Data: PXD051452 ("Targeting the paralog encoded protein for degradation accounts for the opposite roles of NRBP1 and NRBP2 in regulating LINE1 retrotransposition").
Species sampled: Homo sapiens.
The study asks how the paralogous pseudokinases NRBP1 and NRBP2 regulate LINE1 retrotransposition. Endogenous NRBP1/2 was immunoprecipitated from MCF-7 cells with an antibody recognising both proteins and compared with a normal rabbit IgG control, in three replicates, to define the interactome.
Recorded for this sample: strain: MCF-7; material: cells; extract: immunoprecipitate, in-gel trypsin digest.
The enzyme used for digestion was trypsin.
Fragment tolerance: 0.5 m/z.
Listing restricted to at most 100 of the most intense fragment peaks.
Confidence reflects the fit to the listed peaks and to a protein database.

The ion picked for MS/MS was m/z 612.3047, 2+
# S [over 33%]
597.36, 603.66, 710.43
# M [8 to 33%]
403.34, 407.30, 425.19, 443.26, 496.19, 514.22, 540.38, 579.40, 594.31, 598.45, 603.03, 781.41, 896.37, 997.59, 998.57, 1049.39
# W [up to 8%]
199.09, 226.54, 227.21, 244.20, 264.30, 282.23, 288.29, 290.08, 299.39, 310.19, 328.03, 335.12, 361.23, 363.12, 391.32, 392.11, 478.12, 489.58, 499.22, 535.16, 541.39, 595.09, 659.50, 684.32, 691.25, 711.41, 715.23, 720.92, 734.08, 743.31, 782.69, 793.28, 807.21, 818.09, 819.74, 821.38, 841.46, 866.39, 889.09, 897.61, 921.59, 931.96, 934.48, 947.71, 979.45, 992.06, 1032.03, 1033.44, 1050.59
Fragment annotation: y3 = 403.34, y4 = 540.38, y5 = 597.36, y6 = 710.43, y7 = 781.41, y7(2+) = 391.32, y8 = 896.37, y9 = 997.59, b2 = 227.21, b4 = 443.26, b5 = 514.22, b7 = 684.32, b8 = 821.38, b9 = 934.48, b10 = 1049.39, y5-18 = 579.40, y9-18 = 979.45, b3-18 = 310.19, b4-18 = 425.19, b5-18 = 496.19, a2 = 199.09, precursor-18(2+) = 603.66, y4 M+1 = 541.39, y5 M+1 = 598.45, y6 M+1 = 711.41, y9 M+1 = 998.57
Assignment: (+26)-EATDAIGHLDR
Match confidence: fairly confident, 90%
Mods: an acetaldehyde adduct on the N-terminus
Calculated monoisotopic mass: 1222.5942 Da
Matched intensity: 74%
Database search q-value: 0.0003
From protein: Interleukin enhancer-binding factor 3 (ILF3, Q12906)
Location: 298-308
Taxon: Homo sapiens
Precursor neutral mass: 1222.595 Da